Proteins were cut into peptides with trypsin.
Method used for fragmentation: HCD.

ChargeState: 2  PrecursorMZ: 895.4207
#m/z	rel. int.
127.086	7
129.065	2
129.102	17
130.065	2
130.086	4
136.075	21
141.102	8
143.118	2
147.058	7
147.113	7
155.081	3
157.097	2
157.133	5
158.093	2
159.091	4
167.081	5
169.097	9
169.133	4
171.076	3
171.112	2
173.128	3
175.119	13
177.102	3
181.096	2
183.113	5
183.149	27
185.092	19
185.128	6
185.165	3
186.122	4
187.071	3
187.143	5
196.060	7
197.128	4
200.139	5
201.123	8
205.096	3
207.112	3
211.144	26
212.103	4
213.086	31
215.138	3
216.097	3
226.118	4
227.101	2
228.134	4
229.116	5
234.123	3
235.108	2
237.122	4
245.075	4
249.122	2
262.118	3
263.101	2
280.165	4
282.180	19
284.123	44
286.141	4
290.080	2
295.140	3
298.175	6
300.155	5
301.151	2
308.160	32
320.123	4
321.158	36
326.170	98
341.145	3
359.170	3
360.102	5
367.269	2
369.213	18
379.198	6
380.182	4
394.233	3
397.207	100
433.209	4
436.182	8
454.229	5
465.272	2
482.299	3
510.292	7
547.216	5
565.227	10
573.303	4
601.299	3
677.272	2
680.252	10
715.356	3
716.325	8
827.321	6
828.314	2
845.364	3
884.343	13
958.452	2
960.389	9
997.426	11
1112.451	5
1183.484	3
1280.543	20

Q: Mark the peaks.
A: {"147.113": "y1", "321.158": "y2", "436.182": "y3", "565.227": "y4", "680.252": "y5", "827.321": "y6", "884.343": "y7", "997.426": "y8", "1112.451": "y9", "1183.484": "y10", "1280.543": "y11", "213.086": "b2", "326.170": "b3", "397.207": "b4", "510.292": "b5", "129.102": "y1-H2O", "130.086": "y1-NH3", "547.216": "y4-H2O", "308.160": "b3-H2O", "379.198": "b4-H2O", "185.092": "a2", "298.175": "a3", "369.213": "a4", "482.299": "a5", "141.102": "internal PA-CO", "143.118": "internal LG-CO", "157.133": "internal LA-CO", "169.097": "internal PA", "171.112": "internal LG", "177.102": "internal GF-CO", "183.149": "internal PL-CO", "185.128": "internal LA", "187.071": "internal AD", "201.123": "internal DL-CO", "205.096": "internal GF", "211.144": "internal PL", "229.116": "internal DL", "235.108": "internal FD-CO", "245.075": "internal DE", "263.101": "internal FD", "282.180": "internal PLA", "284.123": "internal PAD", "286.141": "internal DLG", "290.080": "internal DC[Propionamide]", "300.155": "internal ADL", "320.123": "internal GFD", "360.102": "internal DED", "433.209": "internal DLGF", "454.229": "internal PADLG", "601.299": "internal PADLGF"}

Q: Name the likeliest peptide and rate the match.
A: DPLAIPADLGFDEDC[Propionamide]K
P(correct): 90%

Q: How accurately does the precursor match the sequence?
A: With a calculated m/z of 895.4193, the error comes to +1.6 ppm.

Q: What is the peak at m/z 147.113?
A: The ion y1 gives the peak at m/z 147.113; it corresponds to the last residue (K), charge 1+.

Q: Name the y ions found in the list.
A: y1, y2, y3, y4, y5, y6, y7, y8, y9, y10 and y11.

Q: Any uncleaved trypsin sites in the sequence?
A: Zero missed sites.